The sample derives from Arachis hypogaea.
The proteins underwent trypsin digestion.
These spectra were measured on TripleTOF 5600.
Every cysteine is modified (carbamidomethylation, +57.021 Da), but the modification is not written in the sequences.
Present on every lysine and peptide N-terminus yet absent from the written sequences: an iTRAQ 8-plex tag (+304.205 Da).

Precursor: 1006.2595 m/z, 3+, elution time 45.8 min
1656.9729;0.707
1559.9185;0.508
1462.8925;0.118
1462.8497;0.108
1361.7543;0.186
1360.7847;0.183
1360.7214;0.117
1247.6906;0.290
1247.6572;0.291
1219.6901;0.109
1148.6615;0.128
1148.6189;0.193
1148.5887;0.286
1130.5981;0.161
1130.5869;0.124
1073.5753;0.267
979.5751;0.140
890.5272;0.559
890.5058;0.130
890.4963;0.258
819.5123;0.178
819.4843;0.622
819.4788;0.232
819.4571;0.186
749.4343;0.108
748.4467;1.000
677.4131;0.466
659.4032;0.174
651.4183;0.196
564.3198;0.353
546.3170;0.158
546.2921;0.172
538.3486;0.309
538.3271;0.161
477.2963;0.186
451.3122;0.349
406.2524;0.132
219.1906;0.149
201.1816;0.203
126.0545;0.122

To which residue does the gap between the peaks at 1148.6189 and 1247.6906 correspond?
A gap of 99.0717 fits valine (V), residue mass 99.0684.

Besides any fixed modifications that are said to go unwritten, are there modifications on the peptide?
No, nothing to report.

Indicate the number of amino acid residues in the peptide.
A total of 25 residues.

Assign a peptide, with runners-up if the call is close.
TASLAAANSGVLPPPTATLSQLISK (confidence 99%)

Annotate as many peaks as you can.
748.4467	b5
1656.9729	y13
819.4843	b6
890.5272	b7
1559.9185	y12
677.4131	b4
564.3198	b3
451.3122	y1
538.3486	y2
1247.6906	b11
1073.5753	b9-H2O
1148.6189	b10
477.2963	b2
1360.7847	b12
659.4032	b4-H2O
1130.5981	b10-H2O
538.3271	y7-NH3++
546.3170	b3-H2O
406.2524	b1
1462.8925	y11
1219.6901	a11